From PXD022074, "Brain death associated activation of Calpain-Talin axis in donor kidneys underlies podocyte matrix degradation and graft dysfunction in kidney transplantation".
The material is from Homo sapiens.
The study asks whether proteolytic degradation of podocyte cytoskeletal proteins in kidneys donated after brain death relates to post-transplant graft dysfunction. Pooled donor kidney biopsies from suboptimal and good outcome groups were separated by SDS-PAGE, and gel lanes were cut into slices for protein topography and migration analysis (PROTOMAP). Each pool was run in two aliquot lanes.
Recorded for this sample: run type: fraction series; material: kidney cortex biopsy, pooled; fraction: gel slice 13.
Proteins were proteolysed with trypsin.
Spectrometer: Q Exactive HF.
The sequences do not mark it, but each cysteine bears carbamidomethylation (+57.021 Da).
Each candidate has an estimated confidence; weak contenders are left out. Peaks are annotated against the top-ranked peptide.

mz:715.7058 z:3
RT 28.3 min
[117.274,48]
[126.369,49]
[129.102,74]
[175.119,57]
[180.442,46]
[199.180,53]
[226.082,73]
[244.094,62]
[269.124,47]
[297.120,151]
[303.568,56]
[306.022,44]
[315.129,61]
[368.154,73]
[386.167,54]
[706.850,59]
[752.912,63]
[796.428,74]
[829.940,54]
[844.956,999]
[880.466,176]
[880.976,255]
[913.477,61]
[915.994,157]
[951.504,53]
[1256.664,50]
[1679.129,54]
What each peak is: 844.956 y(16) 2+ | 880.466 y(17) 2+ | 915.994 y(18) 2+ | 297.120 b(3)-H2O | 796.428 y(15) 2+ | 368.154 b(4)-H2O | 226.082 b(2)-H2O | 752.912 y(14) 2+ | 244.094 b(2) | 315.129 b(3) | 913.477 y(8) | 175.119 y(1) | 386.167 b(4) | 951.504 y(19) 2+
Top candidate: ENAAAPSPVRAPAPSPAKEER (probable, 90%)
Chemical formula: C91H149N29O31
Backbone bonds with an ion: 8 of 20
Taxon: Homo sapiens